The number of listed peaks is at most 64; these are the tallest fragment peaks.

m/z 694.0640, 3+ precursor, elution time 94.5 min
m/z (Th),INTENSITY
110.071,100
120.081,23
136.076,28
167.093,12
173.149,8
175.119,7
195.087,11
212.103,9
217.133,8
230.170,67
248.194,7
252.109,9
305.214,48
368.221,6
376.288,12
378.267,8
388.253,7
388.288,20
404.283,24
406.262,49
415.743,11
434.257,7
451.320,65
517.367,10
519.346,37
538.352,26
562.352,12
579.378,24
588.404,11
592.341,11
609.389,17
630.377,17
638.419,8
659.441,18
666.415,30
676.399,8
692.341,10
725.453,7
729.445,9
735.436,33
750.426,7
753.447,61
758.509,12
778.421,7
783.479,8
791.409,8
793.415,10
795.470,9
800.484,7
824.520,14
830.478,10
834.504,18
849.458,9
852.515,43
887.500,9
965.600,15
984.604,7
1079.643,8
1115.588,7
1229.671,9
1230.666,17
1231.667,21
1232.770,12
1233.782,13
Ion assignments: 451.32 y1, 579.38 y2, 830.48 y4, 415.74 y4++, 887.50 y5, 1115.59 y7, 406.26 b1, 519.35 b2, 666.42 b3, 753.45 b4, 852.52 b5, 965.60 b6, 1079.64 b7, 562.35 y2-NH3, 676.40 y3-NH3, 735.44 b4-H2O, 834.50 b5-H2O, 378.27 a1, 638.42 a3, 725.45 a4, 824.52 a5, 167.09 int(GH-CO), 195.09 int(GH), 252.11 int(HN), 110.07 immonium H, 120.08 immonium F, 305.21 cleaved tag
Proposed peptide: [+304.2071]-TLFSVINNGHNQK[+304.2071]
Match confidence: 99%
Molecular formula: C80[13C]14H152N22[15N]4O26
Calculated monoisotopic mass: 2079.1722 Da
Share of listed intensity explained: 58%
Organism: Homo sapiens

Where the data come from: The sample was prepared from Homo sapiens. Proteins were subjected to digestion with trypsin. The spectra come from Orbitrap Exploris 480, and fragmentation was by HCD.